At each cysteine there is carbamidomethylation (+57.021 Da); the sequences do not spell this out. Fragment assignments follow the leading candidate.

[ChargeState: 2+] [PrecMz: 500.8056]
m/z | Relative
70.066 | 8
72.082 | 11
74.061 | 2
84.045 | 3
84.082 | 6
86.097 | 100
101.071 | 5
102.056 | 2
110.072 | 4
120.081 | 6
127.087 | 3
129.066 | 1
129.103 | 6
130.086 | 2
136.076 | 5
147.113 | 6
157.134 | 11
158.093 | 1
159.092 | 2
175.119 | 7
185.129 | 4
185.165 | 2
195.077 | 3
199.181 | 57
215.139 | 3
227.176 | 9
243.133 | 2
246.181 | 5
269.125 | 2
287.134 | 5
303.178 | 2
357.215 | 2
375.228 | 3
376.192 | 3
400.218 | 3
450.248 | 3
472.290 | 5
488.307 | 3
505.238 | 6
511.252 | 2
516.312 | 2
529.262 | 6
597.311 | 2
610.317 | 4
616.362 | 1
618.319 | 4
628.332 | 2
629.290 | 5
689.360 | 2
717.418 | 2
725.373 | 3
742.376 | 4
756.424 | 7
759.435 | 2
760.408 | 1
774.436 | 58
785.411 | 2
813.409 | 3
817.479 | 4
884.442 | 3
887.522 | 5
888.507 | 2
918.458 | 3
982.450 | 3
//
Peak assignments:
y1: 147.113
y2: 246.181
y3: 375.228
y4: 488.307
y5: 616.362
y6: 717.418
y7: 774.436
y8: 887.522
b2: 227.176
y1-H2O: 129.103
y1-NH3: 130.086
y3-H2O: 357.215
y7-H2O: 756.424
a2: 199.181
internal-LE-CO: 215.139
internal-LE: 243.133
internal-GTQ-H2O: 269.125
internal-GTQ: 287.134
internal-IGTQ: 400.218
immonium V: 72.082
immonium T: 74.061
immonium E-H2O: 84.045
immonium K-NH3: 84.082
immonium L/I: 86.097
immonium Q: 101.071
immonium E: 102.056
Likeliest peptide: LIGTQLEVK
Estimated confidence: near certain, 99%
Mods: none | Molecular formula: C45H81N11O14 | Matched intensity: 70% | Bond coverage: 8 of 8 | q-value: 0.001 | Observed mass: 999.597 Da

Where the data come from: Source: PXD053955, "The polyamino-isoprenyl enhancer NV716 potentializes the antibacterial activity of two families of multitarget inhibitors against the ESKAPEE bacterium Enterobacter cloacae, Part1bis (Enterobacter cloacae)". This one is from Enterobacter cloacae. The sample: strain: ATCC 23355; material: cell lysate; extract: streptavidin enrichment of click-labelled proteins. The enzyme used for digestion was trypsin. MS/MS acquired on Q Exactive Plus. Charge deconvolution was applied to those fragments whose charge was readable.